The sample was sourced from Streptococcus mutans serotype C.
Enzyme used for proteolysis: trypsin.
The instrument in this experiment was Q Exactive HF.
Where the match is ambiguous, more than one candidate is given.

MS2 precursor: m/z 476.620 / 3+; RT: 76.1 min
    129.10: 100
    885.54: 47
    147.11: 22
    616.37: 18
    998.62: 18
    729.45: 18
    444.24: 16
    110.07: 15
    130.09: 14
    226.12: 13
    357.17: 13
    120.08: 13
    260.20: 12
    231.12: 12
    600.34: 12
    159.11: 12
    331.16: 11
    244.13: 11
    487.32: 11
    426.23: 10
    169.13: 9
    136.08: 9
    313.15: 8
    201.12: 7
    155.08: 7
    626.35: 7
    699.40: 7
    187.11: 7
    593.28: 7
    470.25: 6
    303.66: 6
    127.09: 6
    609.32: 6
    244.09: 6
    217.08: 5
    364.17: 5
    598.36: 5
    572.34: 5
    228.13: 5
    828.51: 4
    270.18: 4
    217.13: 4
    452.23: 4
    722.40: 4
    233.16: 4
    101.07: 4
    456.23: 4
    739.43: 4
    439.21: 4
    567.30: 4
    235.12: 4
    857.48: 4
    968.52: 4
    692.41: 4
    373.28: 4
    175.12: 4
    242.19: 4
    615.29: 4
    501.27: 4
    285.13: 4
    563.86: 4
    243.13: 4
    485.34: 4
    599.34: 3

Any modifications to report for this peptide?
No reportable modification.

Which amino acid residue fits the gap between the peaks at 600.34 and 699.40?
Peak-to-peak difference 99.06; matches valine (V), residue mass 99.07.

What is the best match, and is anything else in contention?
VSDKIGVIENLLK
How sure: near certain, 99%
Other candidates: none in contention

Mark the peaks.
129.10 is y1-18 | 130.09 is y1-17 | 147.11 is y1 | 159.11 is a2 | 187.11 is b2 | 242.19 is y2-18 | 260.20 is y2 | 270.18 is internal IGV | 313.15 is internal SDK-18 | 331.16 is internal SDK | 373.28 is y3 | 444.24 is internal SDKI | 487.32 is y4 | 563.86 is y10^2 | 572.34 is a6 | 599.34 is y5-17 | 600.34 is b6 | 616.37 is y5 | 699.40 is b7 | 729.45 is y6 | 885.54 is y8 | 998.62 is y9

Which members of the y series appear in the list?
y1, y2, y3, y4, y5, y6, y8, y9 and y10.

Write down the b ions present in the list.
b2, b6 and b7.